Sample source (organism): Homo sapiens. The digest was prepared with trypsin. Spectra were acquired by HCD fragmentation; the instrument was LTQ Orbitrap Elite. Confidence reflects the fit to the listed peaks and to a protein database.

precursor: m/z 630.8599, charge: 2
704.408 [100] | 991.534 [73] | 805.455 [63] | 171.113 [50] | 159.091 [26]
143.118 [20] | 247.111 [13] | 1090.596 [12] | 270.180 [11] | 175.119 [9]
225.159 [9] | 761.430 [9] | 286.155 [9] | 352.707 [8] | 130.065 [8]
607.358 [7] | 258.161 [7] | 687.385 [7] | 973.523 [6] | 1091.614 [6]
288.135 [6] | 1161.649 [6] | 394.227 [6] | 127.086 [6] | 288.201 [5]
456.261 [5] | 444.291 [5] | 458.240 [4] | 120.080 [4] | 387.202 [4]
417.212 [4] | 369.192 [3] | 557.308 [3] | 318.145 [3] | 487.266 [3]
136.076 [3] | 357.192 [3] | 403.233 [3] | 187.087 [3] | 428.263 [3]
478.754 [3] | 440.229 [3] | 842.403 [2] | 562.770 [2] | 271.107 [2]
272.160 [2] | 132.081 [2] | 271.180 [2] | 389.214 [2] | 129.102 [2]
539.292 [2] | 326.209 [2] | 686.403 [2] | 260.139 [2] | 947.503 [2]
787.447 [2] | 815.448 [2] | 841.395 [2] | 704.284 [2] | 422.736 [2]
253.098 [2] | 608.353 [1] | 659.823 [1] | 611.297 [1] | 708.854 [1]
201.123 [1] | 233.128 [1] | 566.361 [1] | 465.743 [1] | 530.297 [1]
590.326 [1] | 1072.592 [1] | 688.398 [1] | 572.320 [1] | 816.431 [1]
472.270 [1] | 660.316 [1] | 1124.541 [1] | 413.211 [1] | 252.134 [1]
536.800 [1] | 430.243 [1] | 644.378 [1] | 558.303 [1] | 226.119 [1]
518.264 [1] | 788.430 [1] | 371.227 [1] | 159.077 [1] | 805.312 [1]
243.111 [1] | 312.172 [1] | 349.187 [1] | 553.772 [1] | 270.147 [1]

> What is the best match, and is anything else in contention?
#1 VAVWTPYGVLR - firm, 99%

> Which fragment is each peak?
136.076 -> Y immonium; 143.118 -> a2; 159.091 -> W immonium; 171.113 -> b2; 175.119 -> y1; 258.161 -> VW-CO internal; 260.139 -> WT-CO internal; 270.180 -> b3; 271.180 -> y2-NH3; 286.155 -> VW internal; 288.135 -> WT internal; 288.201 -> y2; 318.145 -> PYG internal; 352.707 -> y6++; 357.192 -> AVW internal; 369.192 -> VWT-H2O internal; 387.202 -> VWT internal; 394.227 -> y7-H2O++; 403.233 -> y7++; 417.212 -> PYGV internal; 428.263 -> a4; 444.291 -> y4; 456.261 -> b4; 458.240 -> AVWT internal; 487.266 -> y8-H2O++; 530.297 -> PYGVL internal; 536.800 -> y9-H2O++; 539.292 -> b5-H2O; 557.308 -> b5; 572.320 -> y10-H2O++; 590.326 -> y5-NH3; 607.358 -> y5; 687.385 -> y6-NH3; 704.408 -> y6; 787.447 -> y7-H2O; 788.430 -> y7-NH3; 805.455 -> y7; 973.523 -> b9; 991.534 -> y8; 1072.592 -> y9-H2O; 1090.596 -> y9; 1161.649 -> y10

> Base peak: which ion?
Ion: y6. m/z: 704.408. Corresponds to the last 6 residues (PYGVLR), charge 1+.

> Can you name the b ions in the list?
b2, b3, b4, b5 and b9.

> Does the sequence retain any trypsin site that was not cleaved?
The peptide contains none.